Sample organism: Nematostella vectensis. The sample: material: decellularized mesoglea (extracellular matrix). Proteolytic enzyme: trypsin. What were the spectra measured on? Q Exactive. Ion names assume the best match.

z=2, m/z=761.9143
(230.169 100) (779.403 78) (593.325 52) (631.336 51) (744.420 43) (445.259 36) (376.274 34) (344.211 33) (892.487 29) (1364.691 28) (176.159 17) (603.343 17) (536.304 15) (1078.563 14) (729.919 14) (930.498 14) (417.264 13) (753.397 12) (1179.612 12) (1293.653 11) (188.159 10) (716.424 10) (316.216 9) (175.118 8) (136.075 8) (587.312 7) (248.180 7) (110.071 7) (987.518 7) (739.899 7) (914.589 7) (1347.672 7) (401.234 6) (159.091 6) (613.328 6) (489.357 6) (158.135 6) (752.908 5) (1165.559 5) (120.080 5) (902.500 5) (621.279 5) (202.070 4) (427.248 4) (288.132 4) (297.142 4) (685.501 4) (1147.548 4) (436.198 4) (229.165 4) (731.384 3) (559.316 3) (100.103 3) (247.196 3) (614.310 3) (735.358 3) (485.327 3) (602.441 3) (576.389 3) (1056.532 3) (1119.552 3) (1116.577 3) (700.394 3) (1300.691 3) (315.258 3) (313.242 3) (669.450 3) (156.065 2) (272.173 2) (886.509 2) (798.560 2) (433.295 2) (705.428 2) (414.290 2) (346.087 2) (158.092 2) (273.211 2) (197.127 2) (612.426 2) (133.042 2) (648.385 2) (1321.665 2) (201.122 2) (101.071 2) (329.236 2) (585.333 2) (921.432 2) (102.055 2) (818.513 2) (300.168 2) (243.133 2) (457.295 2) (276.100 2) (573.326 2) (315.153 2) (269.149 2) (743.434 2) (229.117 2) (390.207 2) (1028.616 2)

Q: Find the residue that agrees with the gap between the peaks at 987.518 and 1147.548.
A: Measured gap 160.030 versus residue mass 160.031: a match to cysteine (C) with carbamidomethylation.

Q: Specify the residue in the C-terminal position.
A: K, lysine.

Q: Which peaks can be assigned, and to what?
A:
133.042	immonium C(cam)
159.091	immonium W
230.169	tag ion
272.173	internal-WI-CO
288.132	internal-TW
300.168	internal-WI
316.216	a1
344.211	b1
376.274	y1
390.207	y4^2
417.264	a2
427.248	b2-H2O
445.259	b2
536.304	y2
593.325	y3
603.343	a3
613.328	b3-H2O
614.310	b3-NH3
631.336	b3
716.424	a4
744.420	b4
752.908	prec-H2O^2
753.397	prec-NH3^2
779.403	y4
892.487	y5
902.500	a5
930.498	b5
987.518	b6
1078.563	y6
1119.552	a7
1147.548	b7
1179.612	y7

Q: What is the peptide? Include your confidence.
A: (tmt)-NTWIWGC(cam)K(tmt) - almost certain